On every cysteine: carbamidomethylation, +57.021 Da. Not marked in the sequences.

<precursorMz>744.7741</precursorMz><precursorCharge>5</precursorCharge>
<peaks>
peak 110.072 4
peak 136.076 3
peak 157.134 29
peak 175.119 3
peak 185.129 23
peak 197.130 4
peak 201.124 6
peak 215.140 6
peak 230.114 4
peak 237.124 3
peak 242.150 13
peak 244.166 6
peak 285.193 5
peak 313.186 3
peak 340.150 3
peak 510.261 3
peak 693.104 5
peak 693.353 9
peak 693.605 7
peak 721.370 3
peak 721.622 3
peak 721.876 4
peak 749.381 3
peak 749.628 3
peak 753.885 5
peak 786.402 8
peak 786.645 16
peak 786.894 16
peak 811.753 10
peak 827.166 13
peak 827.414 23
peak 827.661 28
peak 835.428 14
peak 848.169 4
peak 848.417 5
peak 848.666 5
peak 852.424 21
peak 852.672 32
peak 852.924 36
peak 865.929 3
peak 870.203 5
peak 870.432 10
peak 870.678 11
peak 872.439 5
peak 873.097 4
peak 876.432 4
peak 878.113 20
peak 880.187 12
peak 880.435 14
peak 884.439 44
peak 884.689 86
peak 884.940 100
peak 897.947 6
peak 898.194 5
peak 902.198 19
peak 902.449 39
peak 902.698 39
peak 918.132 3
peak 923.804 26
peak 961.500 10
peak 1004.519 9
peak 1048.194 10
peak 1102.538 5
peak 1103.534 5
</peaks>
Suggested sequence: LAGATYMEIHQAGGGIHFTVERTRQATEEELFR isolated at M+1
ID confidence: strong
Could also be: none in contention
Molecular formula: C162H252N48O51S
Matched intensity: 23%
Backbone bonds with an ion: 13 of 32
Protein's organism: Homo sapiens
Neutral mass: 3718.834 Da (M+1 peak)
Annotated peaks: 110.072 H immonium | 136.076 Y immonium | 157.134 a2 | 175.119 y1 | 185.129 b2 | 230.114 int. GAT | 242.150 b3 | 285.193 a4 | 313.186 b4 | 693.353 y5 | 811.753 y21^3 | 835.428 y22^3 | 878.113 y23^3 | 923.804 y24^3 | 961.500 y25^3 | 1004.519 y26^3 | 1048.194 y27^3 | 1102.538 y28^3

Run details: The biological material was derived from Homo sapiens. The enzyme used for digestion was trypsin. MS/MS fragmentation: HCD.